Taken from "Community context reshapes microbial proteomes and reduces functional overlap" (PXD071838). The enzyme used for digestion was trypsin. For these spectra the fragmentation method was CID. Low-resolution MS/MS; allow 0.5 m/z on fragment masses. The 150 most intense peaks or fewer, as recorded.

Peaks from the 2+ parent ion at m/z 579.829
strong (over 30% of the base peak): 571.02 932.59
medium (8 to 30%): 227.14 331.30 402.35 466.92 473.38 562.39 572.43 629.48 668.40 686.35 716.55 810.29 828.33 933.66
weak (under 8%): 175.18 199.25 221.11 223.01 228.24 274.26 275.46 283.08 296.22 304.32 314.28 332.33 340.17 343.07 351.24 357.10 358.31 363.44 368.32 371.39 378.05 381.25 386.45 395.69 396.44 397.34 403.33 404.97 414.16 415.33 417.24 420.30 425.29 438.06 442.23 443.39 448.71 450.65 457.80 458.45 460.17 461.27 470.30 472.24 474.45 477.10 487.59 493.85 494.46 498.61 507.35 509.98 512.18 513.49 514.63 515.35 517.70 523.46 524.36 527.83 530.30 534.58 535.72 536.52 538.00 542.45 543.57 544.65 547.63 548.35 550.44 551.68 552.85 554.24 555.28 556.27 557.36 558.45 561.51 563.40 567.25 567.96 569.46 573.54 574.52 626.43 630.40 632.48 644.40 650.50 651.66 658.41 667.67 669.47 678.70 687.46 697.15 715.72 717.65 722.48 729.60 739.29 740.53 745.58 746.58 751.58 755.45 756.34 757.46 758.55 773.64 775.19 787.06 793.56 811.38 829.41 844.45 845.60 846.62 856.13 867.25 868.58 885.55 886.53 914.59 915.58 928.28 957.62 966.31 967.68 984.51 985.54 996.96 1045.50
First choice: ILSESGVAAGVR
Confidence: 0.99
Molecular formula: C49H87N15O17
Calculated mass: 1157.6404 Da
Bonds covered: 11 of 11
Organism: Butyrivibrio fibrisolvens
Precursor neutral mass: 1157.643 Da
Residues the ladder does not order: none
What each peak is:
175.18,y1
199.25,a2
227.14,b2
274.26,y2
331.30,y3
402.35,y4
403.33,y4 13C
425.29,b4-H2O
443.39,b4
466.92,y10 2+
473.38,y5
474.45,y5 13C
523.46,y11 2+
530.30,b5
571.02,precursor-H2O 2+
572.43,y6
573.54,y6 13C
629.48,y7
630.40,y7 13C
668.40,b7-H2O
669.47,b7-H2O 13C
686.35,b7
687.46,b7 13C
716.55,y8
717.65,y8 13C
757.46,b8
758.55,b8 13C
845.60,y9
846.62,y9 13C
885.55,b10
886.53,b10 13C
914.59,y10-H2O
915.58,y10-H2O 13C
932.59,y10
933.66,y10 13C
984.51,b11
985.54,b11 13C